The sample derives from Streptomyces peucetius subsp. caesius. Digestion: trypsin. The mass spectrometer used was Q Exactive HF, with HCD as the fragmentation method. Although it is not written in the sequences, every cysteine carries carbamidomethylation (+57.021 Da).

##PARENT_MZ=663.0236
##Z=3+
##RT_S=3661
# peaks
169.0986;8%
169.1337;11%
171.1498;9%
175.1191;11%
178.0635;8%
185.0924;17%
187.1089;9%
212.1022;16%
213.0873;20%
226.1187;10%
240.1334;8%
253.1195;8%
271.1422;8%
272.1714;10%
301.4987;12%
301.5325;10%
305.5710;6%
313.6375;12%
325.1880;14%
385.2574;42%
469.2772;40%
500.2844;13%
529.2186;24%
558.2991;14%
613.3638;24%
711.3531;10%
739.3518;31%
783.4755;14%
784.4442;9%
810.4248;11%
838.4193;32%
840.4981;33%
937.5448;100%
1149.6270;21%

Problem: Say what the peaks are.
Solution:
y1	175.1191
y2	272.1714
y3	385.2574
y4	500.2844
y5	613.3638
y7	783.4755
y8	840.4981
y9	937.5448
y9++	469.2772
y11	1149.6270
b6	529.2186
b7++	313.6375
b8	739.3518
b9	838.4193
a8	711.3531
a9	810.4248
int(PD-CO)	185.0924
int(PGG)	212.1022
int(PD)	213.0873
int(PGGL)	325.1880

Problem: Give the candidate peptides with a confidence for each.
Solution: GHGGYGPLVPDPGGLLDLPR
Match probability: 90%

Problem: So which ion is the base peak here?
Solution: m/z 937.5448 = y9; the last 9 residues (PGGLLDLPR), charge 1+.